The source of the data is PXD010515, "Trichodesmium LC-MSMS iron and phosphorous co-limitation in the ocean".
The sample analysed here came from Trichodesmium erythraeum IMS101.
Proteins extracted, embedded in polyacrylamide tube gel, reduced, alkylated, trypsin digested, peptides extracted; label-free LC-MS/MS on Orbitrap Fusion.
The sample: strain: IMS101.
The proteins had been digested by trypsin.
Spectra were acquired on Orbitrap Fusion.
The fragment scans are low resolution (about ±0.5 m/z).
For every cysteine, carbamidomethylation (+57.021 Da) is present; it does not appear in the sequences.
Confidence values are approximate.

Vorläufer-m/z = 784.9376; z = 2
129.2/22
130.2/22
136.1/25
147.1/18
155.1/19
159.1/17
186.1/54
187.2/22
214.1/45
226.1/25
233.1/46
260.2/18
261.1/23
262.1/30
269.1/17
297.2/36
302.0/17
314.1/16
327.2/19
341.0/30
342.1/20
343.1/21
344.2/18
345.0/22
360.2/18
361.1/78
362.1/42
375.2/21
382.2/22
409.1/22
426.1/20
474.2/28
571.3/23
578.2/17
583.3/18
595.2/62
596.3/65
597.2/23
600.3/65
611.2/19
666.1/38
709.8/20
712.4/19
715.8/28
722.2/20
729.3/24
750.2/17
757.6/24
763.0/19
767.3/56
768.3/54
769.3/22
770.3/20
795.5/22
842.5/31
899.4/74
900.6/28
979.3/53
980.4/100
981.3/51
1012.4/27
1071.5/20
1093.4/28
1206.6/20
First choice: IFPGAAIGLEPQDLK
Confidence: near certain
Alternatives: n/a
Mods: none | Precursor error: -0.2 ppm | Share of listed intensity explained: 22% | Backbone bonds with an ion: 9 of 14 | Species: Trichodesmium erythraeum | Order not fixed by the main ion series: I1-F2, P3-A6, P11-Q12
Fragment assignments: 129.2 [y1-H2O]; 147.1 [y1]; 233.1 [a2]; 260.2 [y2]; 261.1 [b2]; 375.2 [y3]; 583.3 [y5-NH3]; 600.3 [y5]; 712.4 [y6-NH3]; 729.3 [y6]; 842.5 [y7]; 899.4 [y8]; 900.6 [y8 isotope]; 1012.4 [y9]